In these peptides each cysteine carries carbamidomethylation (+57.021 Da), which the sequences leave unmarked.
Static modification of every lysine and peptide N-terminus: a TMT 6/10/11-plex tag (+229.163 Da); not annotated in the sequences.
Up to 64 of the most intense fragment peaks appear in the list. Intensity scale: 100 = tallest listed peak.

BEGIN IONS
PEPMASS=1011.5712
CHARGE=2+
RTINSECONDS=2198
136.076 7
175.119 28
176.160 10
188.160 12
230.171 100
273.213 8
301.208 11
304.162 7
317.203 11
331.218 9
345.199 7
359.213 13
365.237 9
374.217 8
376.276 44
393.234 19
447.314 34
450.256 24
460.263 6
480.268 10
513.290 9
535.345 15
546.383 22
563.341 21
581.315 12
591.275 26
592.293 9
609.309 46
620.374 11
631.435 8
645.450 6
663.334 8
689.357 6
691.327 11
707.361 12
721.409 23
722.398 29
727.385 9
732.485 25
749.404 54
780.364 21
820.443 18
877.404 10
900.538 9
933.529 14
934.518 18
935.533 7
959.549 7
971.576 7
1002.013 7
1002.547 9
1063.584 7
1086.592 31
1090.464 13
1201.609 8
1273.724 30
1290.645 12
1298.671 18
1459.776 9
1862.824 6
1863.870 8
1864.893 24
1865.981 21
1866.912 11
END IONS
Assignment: YGIGEPLESDSVVAK
Posterior probability: 90%
Alternative assignments: n/a
Formula: C85[13C]8H150N18[15N]2O29
Error: +9.5 ppm
Bond coverage: 10 of 14
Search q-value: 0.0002
Protein's organism: Homo sapiens
Identified fragments: 136.076 is Y immonium | 230.171 is tag ion | 365.237 is a1 | 376.276 is y1 | 393.234 is b1 | 447.314 is y2 | 450.256 is b2 | 535.345 is a3 | 546.383 is y3 | 563.341 is b3 | 645.450 is y4 | 721.409 is a5 | 732.485 is y5 | 749.404 is b5 | 959.549 is b7 | 1063.584 is y8 | 1273.724 is y10 | 1290.645 is b10 | 1459.776 is y12

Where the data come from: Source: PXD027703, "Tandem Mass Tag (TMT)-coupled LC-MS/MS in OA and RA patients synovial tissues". Species sampled: Homo sapiens. Recorded for this sample: run type: fraction series; material: synovial tissue; mixed groups: rheumatoid arthritis pools and osteoarthritis pools; extract: high pH reversed-phase peptide fraction. Proteins were cut into peptides with trypsin. Data were collected with HCD fragmentation on Q Exactive.